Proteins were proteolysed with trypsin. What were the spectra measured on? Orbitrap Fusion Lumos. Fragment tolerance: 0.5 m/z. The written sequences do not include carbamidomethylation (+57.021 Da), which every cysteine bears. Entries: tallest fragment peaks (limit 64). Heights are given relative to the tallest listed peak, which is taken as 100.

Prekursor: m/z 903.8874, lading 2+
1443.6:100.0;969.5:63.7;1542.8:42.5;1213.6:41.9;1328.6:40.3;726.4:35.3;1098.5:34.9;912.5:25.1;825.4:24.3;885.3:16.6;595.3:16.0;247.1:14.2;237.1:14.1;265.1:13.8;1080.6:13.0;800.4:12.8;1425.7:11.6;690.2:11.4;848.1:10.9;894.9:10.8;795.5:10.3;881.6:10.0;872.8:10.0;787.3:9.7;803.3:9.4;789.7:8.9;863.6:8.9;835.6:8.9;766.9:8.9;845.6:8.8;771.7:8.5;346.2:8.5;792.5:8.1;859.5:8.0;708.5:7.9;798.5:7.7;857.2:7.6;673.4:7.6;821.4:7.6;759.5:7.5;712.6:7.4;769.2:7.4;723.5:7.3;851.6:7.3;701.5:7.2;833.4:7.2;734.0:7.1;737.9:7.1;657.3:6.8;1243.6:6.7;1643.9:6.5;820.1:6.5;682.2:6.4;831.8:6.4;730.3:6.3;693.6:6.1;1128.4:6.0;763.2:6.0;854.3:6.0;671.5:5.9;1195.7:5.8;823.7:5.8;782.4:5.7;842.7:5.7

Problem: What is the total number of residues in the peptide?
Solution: A total of 15 residues.

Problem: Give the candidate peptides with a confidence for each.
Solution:
  YTVDDDEGSVMCLFR (confidence 0.99)

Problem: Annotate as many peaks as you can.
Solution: 595.3 = y4, 726.4 = y5, 825.4 = y6, 912.5 = y7, 969.5 = y8, 1098.5 = y9, 1213.6 = y10, 1328.6 = y11, 1443.6 = y12, 1542.8 = y13, 1643.9 = y14, 265.1 = b2, 708.5 = y5-H2O, 1080.6 = y9-H2O, 1195.7 = y10-H2O, 1425.7 = y12-H2O, 247.1 = b2-H2O, 346.2 = b3-H2O, 237.1 = a2, 894.9 = precursor-H2O(2+)